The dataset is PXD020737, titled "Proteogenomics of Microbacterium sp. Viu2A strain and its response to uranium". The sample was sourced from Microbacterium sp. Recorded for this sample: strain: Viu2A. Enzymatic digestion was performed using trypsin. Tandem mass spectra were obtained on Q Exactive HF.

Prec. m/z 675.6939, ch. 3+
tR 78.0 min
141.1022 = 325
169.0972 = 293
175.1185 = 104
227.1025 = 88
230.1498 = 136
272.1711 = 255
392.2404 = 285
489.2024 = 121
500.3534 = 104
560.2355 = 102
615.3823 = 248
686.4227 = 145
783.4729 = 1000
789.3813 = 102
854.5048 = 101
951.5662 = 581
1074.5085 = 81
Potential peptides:
1. TKPEFDAPSTPAPADLVIR (very high, 99%)
Modified residues: none; Elemental formula: C91H145N23O29; Calculated monoisotopic mass: 2024.0579 Da; Mass error: +1.0 ppm; Bond coverage: 9 of 18; Order not shown by the fragments: T1-K2, P3-A7, P8-T10, L16-I18
Annotated peaks: 783.4729: y7+, 951.5662: y9+, 141.1022: int(AP-CO), 169.0972: int(AP), 392.2404: y7++, 615.3823: y5+, 686.4227: y6+, 230.1498: b2+, 175.1185: y1+, 500.3534: y4+, 560.2355: int(PEFDA), 789.3813: b7+, 854.5048: y8+, 227.1025: int(PE), 1074.5085: b10+